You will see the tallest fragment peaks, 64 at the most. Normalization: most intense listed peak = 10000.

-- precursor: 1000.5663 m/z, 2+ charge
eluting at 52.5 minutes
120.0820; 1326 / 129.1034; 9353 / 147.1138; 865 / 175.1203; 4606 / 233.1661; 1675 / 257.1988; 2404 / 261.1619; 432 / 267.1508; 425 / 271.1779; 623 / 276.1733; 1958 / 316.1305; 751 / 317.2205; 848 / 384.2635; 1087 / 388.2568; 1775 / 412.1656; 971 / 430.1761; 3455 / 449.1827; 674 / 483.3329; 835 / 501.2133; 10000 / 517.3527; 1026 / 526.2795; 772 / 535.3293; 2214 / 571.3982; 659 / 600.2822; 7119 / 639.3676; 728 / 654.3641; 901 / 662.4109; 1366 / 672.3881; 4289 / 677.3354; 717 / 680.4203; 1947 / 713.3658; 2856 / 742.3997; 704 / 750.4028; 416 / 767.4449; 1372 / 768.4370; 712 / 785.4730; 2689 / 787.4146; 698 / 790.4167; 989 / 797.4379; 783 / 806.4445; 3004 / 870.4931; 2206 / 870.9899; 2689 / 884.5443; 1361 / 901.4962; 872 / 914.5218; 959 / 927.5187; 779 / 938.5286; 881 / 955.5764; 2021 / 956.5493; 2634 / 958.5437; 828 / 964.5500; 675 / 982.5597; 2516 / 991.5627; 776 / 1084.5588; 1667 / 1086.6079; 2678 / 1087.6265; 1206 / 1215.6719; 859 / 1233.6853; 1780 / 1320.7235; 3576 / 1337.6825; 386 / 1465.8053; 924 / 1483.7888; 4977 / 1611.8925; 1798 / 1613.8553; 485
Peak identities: 147.1138 y1 +K, 317.2205 y3 +GL, 388.2568 y4 +A, 535.3293 y5 +F, 672.3881 y6 +H, 785.4730 y7 +I, 884.5443 y8 +V, 955.5764 y9 +A, 1086.6079 y10 +M, 1233.6853 y11 +F, 1320.7235 y12 +S, 1483.7888 y13 +Y, 742.3997 y13^2, 1611.8925 y14 +K, 806.4445 y14^2, 870.4931 y15^2 +K, 261.1619 b2 +LF, 517.3527 b4 +KK, 680.4203 b5 +Y, 767.4449 b6 +S, 914.5218 b7 +F, 1215.6719 b10 +MAV, 1465.8053 b12 +IH, 927.5187 b16^2, 129.1034 y1-18, 768.4370 y7-17, 797.4379 y14-18^2, 662.4109 b5-18, 233.1661 a2, 991.5627 prec-18^2, 257.1988 int(KK), 276.1733 int(FK), 120.0820 imm F, 870.9899 y15^2 iso1
ID: LFKKYSFMAVIHFAGLK
Conf.: 90%
Competing matches: none close
Modifications: none; Calculated mass: 1999.1117 Da; Share of listed intensity explained: 57%; Backbone bonds with an ion: 14 of 16; Organism: Homo sapiens

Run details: Taxonomy: Homo sapiens. Digestion was done with trypsin. Fragmented using HCD.